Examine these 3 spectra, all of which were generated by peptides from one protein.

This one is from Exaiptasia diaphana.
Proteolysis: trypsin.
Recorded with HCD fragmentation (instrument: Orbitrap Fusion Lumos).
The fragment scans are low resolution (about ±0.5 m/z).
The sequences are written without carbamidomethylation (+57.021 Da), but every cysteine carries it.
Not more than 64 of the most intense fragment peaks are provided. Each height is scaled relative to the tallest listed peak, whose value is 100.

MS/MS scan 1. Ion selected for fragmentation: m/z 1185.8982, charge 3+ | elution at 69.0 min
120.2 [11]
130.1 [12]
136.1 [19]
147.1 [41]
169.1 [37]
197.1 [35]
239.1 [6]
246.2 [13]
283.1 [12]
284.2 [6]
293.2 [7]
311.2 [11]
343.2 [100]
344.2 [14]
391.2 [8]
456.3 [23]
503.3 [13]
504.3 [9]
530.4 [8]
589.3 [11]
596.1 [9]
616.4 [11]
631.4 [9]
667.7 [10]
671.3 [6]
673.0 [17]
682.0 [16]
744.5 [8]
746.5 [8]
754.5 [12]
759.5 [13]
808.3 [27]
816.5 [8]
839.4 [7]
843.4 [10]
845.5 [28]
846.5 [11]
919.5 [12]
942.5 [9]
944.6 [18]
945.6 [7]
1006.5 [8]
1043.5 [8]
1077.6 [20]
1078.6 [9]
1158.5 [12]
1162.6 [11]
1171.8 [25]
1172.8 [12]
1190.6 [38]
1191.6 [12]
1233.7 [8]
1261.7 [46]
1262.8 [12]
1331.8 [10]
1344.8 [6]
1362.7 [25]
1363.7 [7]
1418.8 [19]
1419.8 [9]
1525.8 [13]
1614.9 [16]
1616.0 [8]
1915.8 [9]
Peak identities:
| m/z | ion |
|---|---|
| 147.1 | y1 +K |
| 503.3 | y5 |
| 616.4 | y6 +L |
| 744.5 | y7 +Q |
| 845.5 | y8 +T |
| 944.6 | y9 +V |
| 1171.8 | y12 +GGL |
| 1331.8 | y13 +C |
| 1418.8 | y14 +S |
| 759.5 | y15²⁺ +V |
| 1614.9 | y16 +P |
| 808.3 | y16²⁺ |
| 311.2 | b2 +FY |
| 843.4 | b7 |
| 942.5 | b8 +V |
| 1043.5 | b9 +T |
| 1158.5 | b10 +D |
| 1362.7 | b12 +GF |
| 682.0 | b12²⁺ |
| 746.5 | b13²⁺ +E |
| 130.1 | y1-NH3 |
| 1190.6 | y23-H2O²⁺ |
| 293.2 | b2-H2O |
| 1344.8 | b12-H2O |
| 816.5 | b15-H2O²⁺ |
| 283.1 | a2 |
| 120.2 | imm F |
| 136.1 | imm Y |
| 846.5 | y8+i |
| 945.6 | y9+i |
| 1172.8 | y12+i |
| 1363.7 | b12+i |
| 1419.8 | y14+i |
| 1616.0 | y16+i |
Possible sequences: {"FYSDSKDVTDGFEASYEPVSCGGLVTQLGSVIK": "98%"}

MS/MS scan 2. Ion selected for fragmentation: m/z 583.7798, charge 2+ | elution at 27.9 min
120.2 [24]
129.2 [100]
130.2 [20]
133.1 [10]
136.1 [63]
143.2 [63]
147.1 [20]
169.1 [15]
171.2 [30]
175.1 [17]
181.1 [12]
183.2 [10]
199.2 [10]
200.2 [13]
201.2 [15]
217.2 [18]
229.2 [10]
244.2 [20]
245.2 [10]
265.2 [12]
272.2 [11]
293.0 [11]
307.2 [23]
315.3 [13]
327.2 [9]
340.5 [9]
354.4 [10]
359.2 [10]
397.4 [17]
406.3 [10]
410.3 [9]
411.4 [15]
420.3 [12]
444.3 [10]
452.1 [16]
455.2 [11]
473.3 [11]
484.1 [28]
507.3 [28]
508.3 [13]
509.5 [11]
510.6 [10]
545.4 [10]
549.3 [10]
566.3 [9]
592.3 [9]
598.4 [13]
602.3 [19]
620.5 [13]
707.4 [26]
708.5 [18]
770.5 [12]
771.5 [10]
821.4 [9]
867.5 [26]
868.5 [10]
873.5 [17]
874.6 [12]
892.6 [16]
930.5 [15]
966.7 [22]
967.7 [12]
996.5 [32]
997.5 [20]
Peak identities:
| m/z | ion |
|---|---|
| 147.1 | y1 +K |
| 307.2 | y2 +C |
| 420.3 | y3 +L |
| 507.3 | y4 +S |
| 620.5 | y5 +L |
| 707.4 | y6 +S |
| 354.4 | y6²⁺ |
| 867.5 | y7 +C |
| 996.5 | y8 +E |
| 171.2 | b2 +AV |
| 129.2 | y1-H2O |
| 602.3 | y5-H2O |
| 143.2 | a2 |
| 272.2 | a3 |
| 508.3 | y4+i |
| 868.5 | y7+i |
| 997.5 | y8+i |
Possible sequences: {"AVECSLSLCK": "99%"}

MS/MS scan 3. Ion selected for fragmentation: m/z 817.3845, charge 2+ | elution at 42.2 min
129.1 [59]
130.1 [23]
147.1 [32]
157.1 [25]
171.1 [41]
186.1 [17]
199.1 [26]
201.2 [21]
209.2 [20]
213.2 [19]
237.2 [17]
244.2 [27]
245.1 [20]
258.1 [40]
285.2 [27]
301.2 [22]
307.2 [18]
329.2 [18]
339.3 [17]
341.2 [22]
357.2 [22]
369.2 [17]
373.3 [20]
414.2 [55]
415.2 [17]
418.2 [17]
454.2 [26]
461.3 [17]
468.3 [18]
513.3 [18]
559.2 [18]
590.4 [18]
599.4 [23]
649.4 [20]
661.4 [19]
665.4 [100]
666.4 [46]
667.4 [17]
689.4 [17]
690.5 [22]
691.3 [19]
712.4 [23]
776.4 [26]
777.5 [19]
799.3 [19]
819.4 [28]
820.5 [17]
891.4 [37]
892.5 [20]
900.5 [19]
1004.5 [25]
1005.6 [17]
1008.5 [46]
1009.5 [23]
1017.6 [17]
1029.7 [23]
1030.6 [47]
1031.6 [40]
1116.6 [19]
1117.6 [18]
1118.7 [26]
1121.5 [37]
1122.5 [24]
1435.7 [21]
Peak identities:
| m/z | ion |
|---|---|
| 147.1 | y1 +K |
| 307.2 | y2 +C |
| 454.2 | y3 +F |
| 665.4 | y5 +PN |
| 1008.5 | y9 |
| 1121.5 | y10 +L |
| 157.1 | b2 +GV |
| 285.2 | b3 +Q |
| 414.2 | b4 +E |
| 513.3 | b5 +V |
| 129.1 | a2 |
| 415.2 | b4+i |
| 666.4 | y5+i |
| 1009.5 | y9+i |
| 1122.5 | y10+i |
Possible sequences: {"GVQEVLGNGDPNFCK": "99%"}

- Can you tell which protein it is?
  Sushi, von Willebrand factor type A, EGF and pentraxin domain-containing protein 1-like (A0A913XUU5).